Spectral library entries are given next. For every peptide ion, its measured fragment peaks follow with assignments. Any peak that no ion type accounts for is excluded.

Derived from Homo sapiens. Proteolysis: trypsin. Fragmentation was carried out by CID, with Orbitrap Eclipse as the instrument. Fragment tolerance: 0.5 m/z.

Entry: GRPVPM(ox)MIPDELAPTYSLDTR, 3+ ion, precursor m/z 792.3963
276.28 (0.06) [y2]
391.31 (0.03) [y3]
449.95 (0.22) [b8(2+)]
476.77 (0.17) [y8(2+)]
504.44 (0.06) [y4]
512.46 (0.03) [y9(2+)]
620.40 (0.04) [b11(2+)]
654.40 (0.04) [b6]
677.16 (0.28) [b12(2+)]
712.66 (1.00) [b13(2+)]
739.81 (0.29) [y13(2+)]
754.42 (0.03) [y6]
898.59 (0.33) [b8]
899.74 (0.12) [b8 M+1]
936.65 (0.16) [b17(2+)]
952.64 (0.99) [y8]
953.67 (0.46) [y8 M+1]
1023.63 (0.22) [y9]
1024.59 (0.13) [y9 M+1]
1050.72 (0.07) [b19(2+)]
1380.88 (0.03) [y12]
1423.94 (0.17) [b13]
1424.98 (0.16) [b13 M+1]
1477.95 (0.07) [y13]
Conf.: 95%

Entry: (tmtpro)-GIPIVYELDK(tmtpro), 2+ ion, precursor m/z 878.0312
362.29 (0.20) [b1]
447.47 (0.15) [a2]
451.43 (0.25) [y1]
475.46 (0.40) [b2]
566.43 (0.11) [y2]
657.56 (0.06) [a4]
679.51 (0.16) [y3]
685.70 (0.11) [b4]
784.69 (0.14) [b5]
808.56 (0.07) [y4]
947.80 (0.06) [b6]
971.77 (0.19) [y5]
972.68 (0.04) [y5 M+1]
1070.84 (0.16) [y6]
1071.80 (0.11) [y6 M+1]
1076.80 (0.11) [b7]
1262.98 (0.05) [y8-H2O]
1280.99 (1.00) [y8]
1282.08 (0.08) [y8 M+1]
1305.02 (0.30) [b9]
Conf.: 99%

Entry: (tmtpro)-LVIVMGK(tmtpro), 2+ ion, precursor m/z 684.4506
390.38 (0.20) [a1]
418.39 (0.74) [b1]
451.39 (0.20) [y1]
489.37 (0.08) [a2]
508.46 (0.61) [y2]
517.41 (0.89) [b2]
630.58 (0.86) [b3]
631.41 (0.09) [b3 M+1]
639.46 (0.65) [y3]
640.59 (0.13) [y3 M+1]
675.50 (0.33) [precursor-H2O(2+)]
729.62 (0.55) [b4]
738.60 (0.81) [y4]
851.68 (0.93) [y5]
852.64 (0.08) [y5 M+1]
860.70 (0.53) [b5]
917.67 (0.19) [b6]
950.81 (1.00) [y6]
951.71 (0.09) [y6 M+1]
Conf.: 99%